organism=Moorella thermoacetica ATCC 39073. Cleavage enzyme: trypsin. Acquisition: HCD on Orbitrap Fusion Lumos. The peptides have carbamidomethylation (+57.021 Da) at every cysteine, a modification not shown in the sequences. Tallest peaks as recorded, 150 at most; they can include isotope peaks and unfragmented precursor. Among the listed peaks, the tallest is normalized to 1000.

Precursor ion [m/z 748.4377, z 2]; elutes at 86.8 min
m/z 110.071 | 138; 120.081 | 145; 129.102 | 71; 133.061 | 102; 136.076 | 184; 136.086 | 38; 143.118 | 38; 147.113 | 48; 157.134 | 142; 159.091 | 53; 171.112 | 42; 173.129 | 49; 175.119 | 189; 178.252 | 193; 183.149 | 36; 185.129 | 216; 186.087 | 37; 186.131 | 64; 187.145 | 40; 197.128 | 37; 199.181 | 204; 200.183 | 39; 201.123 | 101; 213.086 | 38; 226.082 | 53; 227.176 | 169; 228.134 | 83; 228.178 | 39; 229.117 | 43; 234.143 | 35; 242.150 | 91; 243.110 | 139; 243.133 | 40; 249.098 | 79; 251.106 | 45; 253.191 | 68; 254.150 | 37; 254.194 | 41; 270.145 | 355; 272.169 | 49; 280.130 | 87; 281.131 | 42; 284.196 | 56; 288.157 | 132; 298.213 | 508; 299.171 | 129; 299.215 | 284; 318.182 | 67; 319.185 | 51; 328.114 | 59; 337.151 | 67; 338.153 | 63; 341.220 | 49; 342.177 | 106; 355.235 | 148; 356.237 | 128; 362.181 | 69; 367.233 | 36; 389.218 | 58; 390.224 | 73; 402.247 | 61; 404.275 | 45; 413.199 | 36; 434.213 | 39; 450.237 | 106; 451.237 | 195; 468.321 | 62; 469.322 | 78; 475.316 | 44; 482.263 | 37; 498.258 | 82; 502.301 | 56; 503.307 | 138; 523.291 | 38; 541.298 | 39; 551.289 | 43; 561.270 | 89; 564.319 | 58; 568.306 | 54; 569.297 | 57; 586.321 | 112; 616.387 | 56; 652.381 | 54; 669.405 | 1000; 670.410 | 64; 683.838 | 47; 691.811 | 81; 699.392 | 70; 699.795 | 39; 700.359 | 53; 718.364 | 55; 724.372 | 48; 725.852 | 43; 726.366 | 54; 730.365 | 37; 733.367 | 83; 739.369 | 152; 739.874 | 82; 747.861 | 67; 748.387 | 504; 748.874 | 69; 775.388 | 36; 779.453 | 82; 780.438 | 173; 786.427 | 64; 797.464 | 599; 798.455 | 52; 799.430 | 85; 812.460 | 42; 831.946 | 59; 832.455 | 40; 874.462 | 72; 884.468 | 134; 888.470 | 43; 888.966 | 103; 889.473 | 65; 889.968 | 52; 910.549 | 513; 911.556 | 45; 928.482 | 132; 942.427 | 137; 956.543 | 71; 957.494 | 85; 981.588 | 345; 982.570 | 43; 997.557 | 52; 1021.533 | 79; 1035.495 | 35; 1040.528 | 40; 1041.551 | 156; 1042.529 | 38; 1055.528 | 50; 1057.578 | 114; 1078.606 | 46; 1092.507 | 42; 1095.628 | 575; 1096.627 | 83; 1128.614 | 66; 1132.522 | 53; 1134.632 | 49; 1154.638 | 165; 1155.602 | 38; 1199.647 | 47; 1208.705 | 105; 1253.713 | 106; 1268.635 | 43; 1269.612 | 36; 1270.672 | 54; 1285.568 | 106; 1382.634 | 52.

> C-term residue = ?
The residue is arginine (R).

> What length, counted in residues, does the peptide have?
The peptide is 14 residues long.

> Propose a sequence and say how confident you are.
SSLLNAIQPGLNLR (firm)

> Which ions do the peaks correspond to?
669.405 y6
797.464 y7
1095.628 y10
910.549 y8
270.145 b3-H2O
981.588 y9
175.119 y1
780.438 y7-NH3
288.157 b3
299.171 int(LNA)
586.321 b6
1208.705 y11
1096.627 y10 13C
498.258 b5-NH3
670.410 y6 13C
402.247 y3
569.297 b6-NH3
652.381 y6-NH3
568.306 b6-H2O
341.220 int(LLN)
1078.606 y10-NH3
911.556 y8 13C

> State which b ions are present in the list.
b3 and b6.

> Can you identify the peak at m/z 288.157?
The peak at m/z 288.157 is the ion b3, which here means the first 3 residues (SSL), charge 1+.